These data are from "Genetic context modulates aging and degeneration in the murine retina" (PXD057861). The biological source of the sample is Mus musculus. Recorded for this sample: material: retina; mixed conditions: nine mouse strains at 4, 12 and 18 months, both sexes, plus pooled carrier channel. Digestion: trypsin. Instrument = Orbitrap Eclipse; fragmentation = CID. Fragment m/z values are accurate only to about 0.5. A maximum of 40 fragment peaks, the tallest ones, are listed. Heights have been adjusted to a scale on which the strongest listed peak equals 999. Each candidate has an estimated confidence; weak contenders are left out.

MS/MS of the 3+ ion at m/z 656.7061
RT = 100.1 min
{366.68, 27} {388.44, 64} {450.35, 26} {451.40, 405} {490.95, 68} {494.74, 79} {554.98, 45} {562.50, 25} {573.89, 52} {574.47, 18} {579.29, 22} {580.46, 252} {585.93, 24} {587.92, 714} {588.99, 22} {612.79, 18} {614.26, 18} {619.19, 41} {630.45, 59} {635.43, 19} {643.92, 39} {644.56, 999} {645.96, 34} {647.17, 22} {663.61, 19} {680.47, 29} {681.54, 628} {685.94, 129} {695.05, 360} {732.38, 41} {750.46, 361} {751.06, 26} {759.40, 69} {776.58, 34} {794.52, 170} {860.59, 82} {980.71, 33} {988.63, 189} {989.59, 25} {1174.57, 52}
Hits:
1. (tmtpro)-ANELQQWITEK(tmtpro) (99%)
PTMs: a TMTpro tag on the N-terminus and a TMTpro tag on K11; Precursor error: -0.4 ppm; Intensity explained: 88%; Organism: Mus musculus; Cleavage: one end was not made by the enzyme
Peaks accounted for: 451.40 -> y1; 490.95 -> y5^2; 554.98 -> y6^2; 562.50 -> y2-H2O; 580.46 -> y2; 587.92 -> b7^2; 644.56 -> b8^2; 681.54 -> y3; 685.94 -> b9-H2O^2; 695.05 -> b9^2; 732.38 -> b4; 750.46 -> b10-H2O^2; 759.40 -> b10^2; 776.58 -> y4-H2O; 794.52 -> y4; 860.59 -> b5; 980.71 -> y5; 988.63 -> b6; 989.59 -> b6 13C; 1174.57 -> b7